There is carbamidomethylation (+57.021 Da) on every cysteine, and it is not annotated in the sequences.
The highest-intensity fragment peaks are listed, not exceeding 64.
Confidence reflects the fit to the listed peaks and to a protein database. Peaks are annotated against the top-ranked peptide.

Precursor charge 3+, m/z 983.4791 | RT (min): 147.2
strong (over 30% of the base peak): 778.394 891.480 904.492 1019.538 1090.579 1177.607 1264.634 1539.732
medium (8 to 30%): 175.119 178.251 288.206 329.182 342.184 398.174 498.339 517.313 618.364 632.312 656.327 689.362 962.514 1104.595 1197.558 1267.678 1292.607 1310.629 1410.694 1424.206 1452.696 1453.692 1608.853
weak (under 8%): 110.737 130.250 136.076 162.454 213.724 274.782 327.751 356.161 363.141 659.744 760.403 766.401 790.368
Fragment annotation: {"175.119": "y(1)", "288.206": "y(2)", "517.313": "y(4)", "618.364": "y(5)", "778.394": "y(6)", "891.480": "y(7)", "962.514": "y(8)", "1019.538": "y(9)", "1090.579": "y(10)", "1177.607": "y(11)", "1264.634": "y(12)", "1452.696": "y(14)", "1539.732": "y(15)", "329.182": "b(4)", "1197.558": "b(13)", "1310.629": "b(14)", "632.312": "b(7)-H2O", "790.368": "b(9)-H2O", "1292.607": "b(14)-H2O", "136.076": "imm. Y", "1453.692": "y(14) 13C"}
Plausible peptides: {"GLASGTYASGFGQLVSGMSSAGAICTTQIR": "99%"}
PTMs: only the fixed ones
Monoisotopic mass: 2947.4168 Da
Cleavages seen: 16 of 29
Species: Caenorhabditis elegans
Precursor neutral mass: 2947.415 Da
Order not shown by the fragments: G1-S4, G5-Q13, G17-M18, T27-Q28

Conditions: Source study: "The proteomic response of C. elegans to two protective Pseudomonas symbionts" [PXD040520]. The biological material was derived from Caenorhabditis elegans. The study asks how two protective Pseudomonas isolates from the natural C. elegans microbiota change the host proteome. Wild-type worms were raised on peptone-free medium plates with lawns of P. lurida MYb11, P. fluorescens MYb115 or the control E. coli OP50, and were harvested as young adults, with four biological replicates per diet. Proteolytic enzyme: trypsin. The spectra come from Orbitrap Fusion Lumos, and fragmentation was by HCD.